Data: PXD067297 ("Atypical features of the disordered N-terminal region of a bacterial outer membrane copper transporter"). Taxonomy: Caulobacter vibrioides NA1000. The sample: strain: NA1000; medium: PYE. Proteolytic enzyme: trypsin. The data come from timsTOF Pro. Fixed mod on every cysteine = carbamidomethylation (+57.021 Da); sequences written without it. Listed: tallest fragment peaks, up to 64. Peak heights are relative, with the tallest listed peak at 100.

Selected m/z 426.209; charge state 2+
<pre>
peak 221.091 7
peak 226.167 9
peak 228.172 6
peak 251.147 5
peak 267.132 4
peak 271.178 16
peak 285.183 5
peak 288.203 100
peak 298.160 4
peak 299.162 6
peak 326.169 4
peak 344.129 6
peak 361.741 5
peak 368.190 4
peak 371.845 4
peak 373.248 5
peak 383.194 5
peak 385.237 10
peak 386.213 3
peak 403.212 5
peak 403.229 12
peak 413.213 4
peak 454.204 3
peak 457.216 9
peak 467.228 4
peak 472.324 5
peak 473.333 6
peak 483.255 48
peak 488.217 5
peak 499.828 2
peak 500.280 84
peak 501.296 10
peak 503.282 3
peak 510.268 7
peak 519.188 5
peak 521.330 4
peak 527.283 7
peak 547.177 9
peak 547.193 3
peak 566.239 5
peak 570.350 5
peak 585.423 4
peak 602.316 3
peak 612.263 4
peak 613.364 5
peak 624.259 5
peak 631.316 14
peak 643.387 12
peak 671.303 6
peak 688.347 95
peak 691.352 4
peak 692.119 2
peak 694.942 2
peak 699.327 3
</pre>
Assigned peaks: y2 +LR = 288.203; y3 +D = 403.229; y4 +P = 500.280; y5 +M = 631.316; y6 +G = 688.347; b2 +YG = 221.091; y2-NH3 = 271.178; y4-NH3 = 483.255; int. PDL = 326.169; int. MPD = 344.129
Putative peptide: YGMPDLR, probability 0.99
Modified residues: none
Formula: C37H58N10O11S
Bond coverage: 5 of 6
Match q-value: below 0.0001
Protein: Phenylalanine--tRNA ligase alpha subunit (pheS, B8H307)
Residues: 323-329
Neutral mass: 850.403 Da